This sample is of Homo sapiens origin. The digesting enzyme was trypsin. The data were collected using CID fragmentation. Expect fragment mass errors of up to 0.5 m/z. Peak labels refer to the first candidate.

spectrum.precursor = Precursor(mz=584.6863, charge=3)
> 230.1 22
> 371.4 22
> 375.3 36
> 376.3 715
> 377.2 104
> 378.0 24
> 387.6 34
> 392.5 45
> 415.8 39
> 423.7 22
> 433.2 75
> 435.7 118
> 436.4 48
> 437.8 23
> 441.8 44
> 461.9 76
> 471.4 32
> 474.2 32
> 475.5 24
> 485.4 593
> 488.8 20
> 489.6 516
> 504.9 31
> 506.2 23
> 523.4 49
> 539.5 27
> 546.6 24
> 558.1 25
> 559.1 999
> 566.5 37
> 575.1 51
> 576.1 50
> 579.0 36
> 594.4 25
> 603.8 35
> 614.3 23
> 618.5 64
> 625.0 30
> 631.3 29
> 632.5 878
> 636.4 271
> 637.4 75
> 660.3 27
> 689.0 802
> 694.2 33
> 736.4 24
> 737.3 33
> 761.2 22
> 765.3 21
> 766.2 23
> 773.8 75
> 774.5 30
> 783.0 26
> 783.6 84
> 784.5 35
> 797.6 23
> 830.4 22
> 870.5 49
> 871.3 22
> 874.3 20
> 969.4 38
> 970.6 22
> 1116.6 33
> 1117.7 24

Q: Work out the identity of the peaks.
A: 376.3 y1, 489.6 y2, 636.4 y3, 783.6 y4, 441.8 y5++, 870.5 b6, 435.7 b6++, 485.4 b7++, 1116.6 b8, 559.1 b8++, 632.5 b9++, 689.0 b10++, 377.2 y1 isotope, 637.4 y3 isotope, 784.5 y4 isotope, 871.3 b6 isotope, 1117.7 b8 isotope

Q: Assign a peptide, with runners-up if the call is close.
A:
1) (tmt)-LAQAQEVFFLK(tmt) [near certain, 99%]

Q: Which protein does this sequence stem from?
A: Programmed cell death 6-interacting protein (PDCD6IP, Q8WUM4), residues 192 to 202.

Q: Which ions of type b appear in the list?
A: b6, b7, b8, b9 and b10.

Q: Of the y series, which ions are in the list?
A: y1, y2, y3, y4 and y5.

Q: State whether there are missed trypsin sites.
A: The peptide contains none.